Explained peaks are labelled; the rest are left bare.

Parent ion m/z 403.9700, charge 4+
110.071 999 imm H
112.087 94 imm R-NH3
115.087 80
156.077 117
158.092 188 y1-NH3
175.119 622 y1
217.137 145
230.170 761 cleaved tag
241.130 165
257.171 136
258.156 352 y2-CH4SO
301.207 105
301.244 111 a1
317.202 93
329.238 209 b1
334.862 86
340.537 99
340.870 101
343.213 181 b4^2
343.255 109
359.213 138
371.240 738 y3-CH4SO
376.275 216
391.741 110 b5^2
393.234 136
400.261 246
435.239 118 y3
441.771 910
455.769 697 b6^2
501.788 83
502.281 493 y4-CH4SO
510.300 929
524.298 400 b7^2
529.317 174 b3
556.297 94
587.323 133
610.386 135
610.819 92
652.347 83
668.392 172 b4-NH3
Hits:
1. (+229.16)-VAERPQHMLM(+15.99)R | 0.60
2. (+229.16)-VAERPQHM(+15.99)LMR | 0.40
Neutral mass: 1611.851 Da

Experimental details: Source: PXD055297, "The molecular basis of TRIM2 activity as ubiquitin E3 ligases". The study's record names Homo sapiens and Mus musculus. Experimental condition: method: TMT isobaric labelling, high pH reversed-phase fractionation, nanoLC-MS/MS DDA; fraction: fraction 10. Proteolysis: trypsin. Fragmentation method: HCD.